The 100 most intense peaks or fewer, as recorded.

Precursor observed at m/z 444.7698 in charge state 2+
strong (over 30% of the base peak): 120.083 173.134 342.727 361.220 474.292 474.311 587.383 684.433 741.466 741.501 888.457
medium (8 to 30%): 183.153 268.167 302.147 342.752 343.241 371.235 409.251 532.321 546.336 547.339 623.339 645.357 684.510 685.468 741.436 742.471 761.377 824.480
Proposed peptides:
1) FGPLLSVR, 0.99
Chemical formula: C42H69N11O10
Calculated monoisotopic mass: 887.5229 Da
Precursor mass error: +2.4 ppm
Explained intensity: 54%
Bonds covered: 5 of 7
Measured neutral mass: 887.525 Da
Stretches of unproven order: S6-R8
Assigned peaks: 120.08 F immonium, 268.17 internal GPL, 302.15 b3, 342.73 y6++, 361.22 y3, 371.24 y7++, 474.31 y4, 587.38 y5, 684.43 y6, 741.47 y7, 742.47 y7 M+1

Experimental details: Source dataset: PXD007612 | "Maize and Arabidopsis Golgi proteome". Species listed for the study: Arabidopsis thaliana and Zea mays. enzyme=trypsin. Instrument | TripleTOF 5600.